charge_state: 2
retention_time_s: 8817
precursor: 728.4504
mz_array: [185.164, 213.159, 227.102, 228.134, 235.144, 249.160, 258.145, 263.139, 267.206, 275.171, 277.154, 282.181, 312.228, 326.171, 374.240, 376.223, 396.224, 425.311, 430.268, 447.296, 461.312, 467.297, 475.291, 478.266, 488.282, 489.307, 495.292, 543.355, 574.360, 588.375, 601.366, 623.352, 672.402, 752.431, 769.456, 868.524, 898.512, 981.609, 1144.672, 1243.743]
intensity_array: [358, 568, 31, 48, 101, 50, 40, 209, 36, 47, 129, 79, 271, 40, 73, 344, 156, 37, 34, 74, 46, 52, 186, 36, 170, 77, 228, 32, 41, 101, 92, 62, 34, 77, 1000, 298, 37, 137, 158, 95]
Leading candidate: VIVYLVPAINVQK (very strong)
Mods: none
Theoretical neutral mass: 1454.8861 Da
Error: +0.1 ppm
Matched intensity: 93%
Backbone bonds with an ion: 10 of 12
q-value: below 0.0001
Protein match: ABC transporter, periplasmic substrate-binding protein (CT0670, Q8KEL8)
Organism: Chlorobaculum tepidum
Observed mass: 1454.886 Da
Order taken from the database: V1-I2, Q12-K13
Assignments: a2 = 185.16, b2 = 213.16, internal-IN = 228.13, internal-VY-28 = 235.14, internal-YL-28 = 249.16, y2-17 = 258.15, internal-VY = 263.14, y2 = 275.17, internal-YL = 277.15, internal-PAI = 282.18, b3 = 312.23, y3 = 374.24, internal-IVY = 376.22, internal-PAIN = 396.22, a4 = 447.30, b4 = 475.29, y4 = 488.28, internal-IVYL = 489.31, internal-PAINV = 495.29, b5 = 588.38, y5 = 601.37, internal-PAINVQ = 623.35, y6 = 672.40, y7-17 = 752.43, y7 = 769.46, y8 = 868.52, y9 = 981.61, y10 = 1144.67, y11 = 1243.74

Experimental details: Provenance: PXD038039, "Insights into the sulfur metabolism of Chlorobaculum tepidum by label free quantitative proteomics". Sample organism: Chlorobaculum tepidum TLS. Sample conditions: material: whole cell lysate; time: 40 hours post incubation. Proteins were proteolysed with trypsin. Ions fragmented via HCD.